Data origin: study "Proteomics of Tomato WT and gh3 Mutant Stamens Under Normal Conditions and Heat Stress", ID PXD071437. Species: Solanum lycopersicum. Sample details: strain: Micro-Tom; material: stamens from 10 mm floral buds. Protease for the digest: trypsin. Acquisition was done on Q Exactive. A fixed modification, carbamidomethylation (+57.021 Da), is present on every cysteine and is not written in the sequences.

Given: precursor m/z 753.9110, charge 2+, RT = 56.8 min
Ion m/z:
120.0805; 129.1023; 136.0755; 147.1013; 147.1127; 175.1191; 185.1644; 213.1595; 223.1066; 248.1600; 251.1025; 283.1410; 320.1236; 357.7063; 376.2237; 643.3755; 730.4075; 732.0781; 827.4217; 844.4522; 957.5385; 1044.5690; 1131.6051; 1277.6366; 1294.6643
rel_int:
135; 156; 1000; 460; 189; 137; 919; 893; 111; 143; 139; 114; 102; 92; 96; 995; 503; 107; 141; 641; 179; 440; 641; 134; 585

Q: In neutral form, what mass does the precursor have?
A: 1505.807 Da, calculated as (m/z − 1.00728) × 2.

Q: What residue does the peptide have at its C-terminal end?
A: Lysine (K)

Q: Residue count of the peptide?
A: Residues: 14.

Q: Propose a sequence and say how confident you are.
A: VLYSSLNSPGQLTK [99%]

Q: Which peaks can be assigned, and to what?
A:
y1 +K 147.1127
y2 +T 248.1600
y6 643.3755
y7 +S 730.4075
y8 +N 844.4522
y9 +L 957.5385
y10 +S 1044.5690
y11 +S 1131.6051
y12 +Y 1294.6643
b2 +VL 213.1595
b3 +Y 376.2237
y1-H2O 129.1023
y8-NH3 827.4217
y12-NH3 1277.6366
a2 185.1644
internal YS-CO 223.1066
internal YS 251.1025
internal PGQ 283.1410
Imm-Y 136.0755

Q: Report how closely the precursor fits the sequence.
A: Error in ppm: -1.0 (calculated m/z 753.9118).

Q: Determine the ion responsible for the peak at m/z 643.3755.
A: m/z 643.3755 is identified as y6, representing the last 6 residues (PGQLTK), charge 1+.

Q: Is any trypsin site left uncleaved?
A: Missed cleavages: none.

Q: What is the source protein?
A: Protein kinase domain-containing protein (A0A3Q7FWD9), residues 34 to 47.